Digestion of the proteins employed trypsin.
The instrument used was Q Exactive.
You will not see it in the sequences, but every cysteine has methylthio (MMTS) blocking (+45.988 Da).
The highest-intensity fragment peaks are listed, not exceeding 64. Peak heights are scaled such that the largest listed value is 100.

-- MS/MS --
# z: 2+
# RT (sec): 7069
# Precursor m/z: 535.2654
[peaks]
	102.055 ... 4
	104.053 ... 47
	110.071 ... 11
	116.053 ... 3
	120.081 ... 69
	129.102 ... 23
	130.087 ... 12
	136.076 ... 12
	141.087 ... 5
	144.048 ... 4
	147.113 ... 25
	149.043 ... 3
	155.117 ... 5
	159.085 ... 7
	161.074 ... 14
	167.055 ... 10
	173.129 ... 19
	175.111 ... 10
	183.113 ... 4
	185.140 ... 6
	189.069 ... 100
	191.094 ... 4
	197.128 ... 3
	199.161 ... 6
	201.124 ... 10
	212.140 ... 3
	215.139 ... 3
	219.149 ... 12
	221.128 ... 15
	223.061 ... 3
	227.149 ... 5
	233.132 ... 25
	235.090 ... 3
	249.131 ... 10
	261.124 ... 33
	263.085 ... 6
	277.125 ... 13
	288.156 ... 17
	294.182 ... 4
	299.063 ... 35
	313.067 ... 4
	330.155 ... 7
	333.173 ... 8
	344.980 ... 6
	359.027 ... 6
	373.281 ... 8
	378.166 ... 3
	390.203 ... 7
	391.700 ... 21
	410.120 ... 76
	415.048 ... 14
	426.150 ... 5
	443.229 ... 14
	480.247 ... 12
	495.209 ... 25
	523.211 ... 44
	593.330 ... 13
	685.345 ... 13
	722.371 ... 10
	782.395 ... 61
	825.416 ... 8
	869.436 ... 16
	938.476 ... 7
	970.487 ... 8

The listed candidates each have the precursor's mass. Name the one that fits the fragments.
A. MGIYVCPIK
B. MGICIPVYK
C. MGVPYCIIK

C = MGVPYCIIK.

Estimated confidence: secure
Matched peaks: [(147.113, "y1"), (373.281, "y3"), (685.345, "y5"), (782.395, "y6"), (391.700, "y6²⁺"), (938.476, "y8"), (189.069, "b2"), (129.102, "y1-H2O"), (130.087, "y1-NH3"), (161.074, "a2"), (410.120, "int. PYC"), (426.150, "int. YCI"), (104.053, "imm(M)"), (136.076, "imm(Y)")]
Probably co-isolated: VTFELFADK (2+), giving b2 201.124, y4 480.247, y5 593.330, y6 722.371, y7 869.436, y8 970.487